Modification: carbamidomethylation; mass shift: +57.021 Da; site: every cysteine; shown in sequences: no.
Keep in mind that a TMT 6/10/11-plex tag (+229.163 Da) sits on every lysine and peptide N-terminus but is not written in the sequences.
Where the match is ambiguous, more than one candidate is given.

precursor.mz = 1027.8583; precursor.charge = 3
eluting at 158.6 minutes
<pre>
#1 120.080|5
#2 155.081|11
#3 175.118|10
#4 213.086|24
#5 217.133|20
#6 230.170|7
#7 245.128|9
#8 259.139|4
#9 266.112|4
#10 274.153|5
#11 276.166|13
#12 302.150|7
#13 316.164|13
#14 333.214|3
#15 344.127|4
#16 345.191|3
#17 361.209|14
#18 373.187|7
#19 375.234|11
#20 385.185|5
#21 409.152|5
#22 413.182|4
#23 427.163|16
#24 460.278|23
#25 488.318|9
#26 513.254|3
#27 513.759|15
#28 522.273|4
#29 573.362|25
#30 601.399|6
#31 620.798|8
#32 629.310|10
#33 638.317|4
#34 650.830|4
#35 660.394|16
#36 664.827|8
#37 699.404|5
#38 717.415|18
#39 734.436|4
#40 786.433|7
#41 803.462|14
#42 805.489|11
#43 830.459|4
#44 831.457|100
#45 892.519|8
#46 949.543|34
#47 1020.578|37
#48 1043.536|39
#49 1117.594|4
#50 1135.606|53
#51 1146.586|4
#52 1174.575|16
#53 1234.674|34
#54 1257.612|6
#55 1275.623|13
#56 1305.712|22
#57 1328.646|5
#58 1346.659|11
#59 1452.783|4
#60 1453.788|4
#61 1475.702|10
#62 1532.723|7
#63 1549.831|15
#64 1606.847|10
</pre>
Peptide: MVLSGNPDMTAEGPFAVDAGSGFLLVTR, 0.99
Molecular formula: C133[13C]4H218N33[15N]O42S2 | Calculated monoisotopic mass: 3080.5514 Da | Mass error: +0.5 ppm | Matched intensity: 86% | Protein: Cadherin domain-containing protein (CDH16, A0ABI7W4K3) | Neutral mass: 3080.553 Da
Interpreted peaks:
175.12 → y1
276.17 → y2
375.23 → y3
488.32 → y4
601.40 → y5
805.49 → y7
892.52 → y8
949.54 → y9
1020.58 → y10
1135.61 → y11
1234.67 → y12
1305.71 → y13
1452.78 → y14
1549.83 → y15
1606.85 → y16
361.21 → b1
460.28 → b2
573.36 → b3
660.39 → b4
717.42 → b5
831.46 → b6
1043.54 → b8
1174.58 → b9
1275.62 → b10
1346.66 → b11
1475.70 → b12
1532.72 → b13
259.14 → y2-NH3
1117.59 → y11-H2O
699.40 → b5-H2O
1257.61 → b10-H2O
1328.65 → b11-H2O
333.21 → a1
803.46 → a6
1146.59 → a9
155.08 → int GP
213.09 → int PD
217.13 → int PF-CO
245.13 → int PF
302.15 → int GPF
316.16 → int PFA
344.13 → int PDM
373.19 → int GPFA
120.08 → F immonium
230.17 → cleaved tag
1453.79 → y14 iso1

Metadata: Sample species: Felis catus. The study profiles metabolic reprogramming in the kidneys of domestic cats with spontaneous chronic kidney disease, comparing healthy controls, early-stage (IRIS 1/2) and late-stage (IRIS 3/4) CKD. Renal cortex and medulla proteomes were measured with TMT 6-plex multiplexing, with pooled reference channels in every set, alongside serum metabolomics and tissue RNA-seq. Experimental condition: material: kidney cortex. The digesting enzyme was trypsin. Recorded on Orbitrap Fusion Lumos.